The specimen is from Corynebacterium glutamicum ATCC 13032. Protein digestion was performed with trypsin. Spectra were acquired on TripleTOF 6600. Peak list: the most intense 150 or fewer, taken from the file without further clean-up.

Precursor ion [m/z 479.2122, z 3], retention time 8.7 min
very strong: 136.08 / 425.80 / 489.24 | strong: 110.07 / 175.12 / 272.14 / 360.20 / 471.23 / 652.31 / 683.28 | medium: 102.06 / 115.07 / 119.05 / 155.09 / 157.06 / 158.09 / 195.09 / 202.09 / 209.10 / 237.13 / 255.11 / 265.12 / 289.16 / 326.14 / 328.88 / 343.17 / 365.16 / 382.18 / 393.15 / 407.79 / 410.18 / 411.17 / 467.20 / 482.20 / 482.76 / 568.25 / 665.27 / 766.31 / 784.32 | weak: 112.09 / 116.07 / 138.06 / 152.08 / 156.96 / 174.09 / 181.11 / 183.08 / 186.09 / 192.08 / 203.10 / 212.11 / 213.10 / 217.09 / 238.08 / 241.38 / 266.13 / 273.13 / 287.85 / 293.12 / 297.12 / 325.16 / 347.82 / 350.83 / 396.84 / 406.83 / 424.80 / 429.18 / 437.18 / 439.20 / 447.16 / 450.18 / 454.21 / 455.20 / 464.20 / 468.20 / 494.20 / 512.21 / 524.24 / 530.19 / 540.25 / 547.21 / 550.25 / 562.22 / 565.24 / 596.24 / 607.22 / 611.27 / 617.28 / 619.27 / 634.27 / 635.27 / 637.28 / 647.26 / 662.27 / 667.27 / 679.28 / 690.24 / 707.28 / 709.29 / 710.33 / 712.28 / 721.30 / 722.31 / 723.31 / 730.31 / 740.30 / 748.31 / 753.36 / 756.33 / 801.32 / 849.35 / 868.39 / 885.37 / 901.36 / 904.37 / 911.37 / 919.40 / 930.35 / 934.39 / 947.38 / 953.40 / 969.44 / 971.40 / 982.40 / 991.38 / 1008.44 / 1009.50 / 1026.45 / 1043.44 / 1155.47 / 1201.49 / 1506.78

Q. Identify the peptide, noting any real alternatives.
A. SNAHGTDTYEANR
Certainty: firm, 99%

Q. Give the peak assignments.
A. 102.06 -> E immonium; 110.07 -> H immonium; 112.09 -> R-NH3 immonium; 136.08 -> Y immonium; 158.09 -> y1-NH3; 174.09 -> a2; 175.12 -> y1; 181.11 -> internal AH-CO; 186.09 -> internal NA; 195.09 -> internal HG; 202.09 -> b2; 209.10 -> internal AH; 255.11 -> b3-H2O; 266.13 -> internal AHG; 272.14 -> y2-NH3; 289.16 -> y2; 293.12 -> internal YE; 343.17 -> y3-NH3; 360.20 -> y3; 382.18 -> a4; 393.15 -> b4-NH3; 410.18 -> b4; 411.17 -> internal HGTD; 439.20 -> a5; 450.18 -> b5-NH3; 467.20 -> b5; 471.23 -> y4-H2O; 489.24 -> y4; 530.19 -> b10-NH3++; 550.25 -> b6-H2O; 565.24 -> b11-H2O++; 568.25 -> b6; 635.27 -> y5-NH3; 652.31 -> y5; 665.27 -> b7-H2O; 683.28 -> b7; 753.36 -> y6; 756.33 -> a8; 766.31 -> b8-H2O; 784.32 -> b8; 868.39 -> y7; 919.40 -> a9; 930.35 -> b9-NH3; 947.38 -> b9; 969.44 -> y8; 1008.44 -> y9-H2O; 1026.45 -> y9

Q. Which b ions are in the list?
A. b2, b4, b5, b6, b7, b8 and b9.

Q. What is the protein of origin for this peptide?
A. Predicted membrane components of an uncharacterized iron-regulated ABC-type transporter SufB (Cgl1563, Q8NQ76), residues 289 to 301.

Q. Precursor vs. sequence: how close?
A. Theoretical m/z 479.2114; mass error +1.7 ppm.

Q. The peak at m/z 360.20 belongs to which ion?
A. Identity of m/z 360.20: y3 - the last 3 residues (ANR), charge 1+.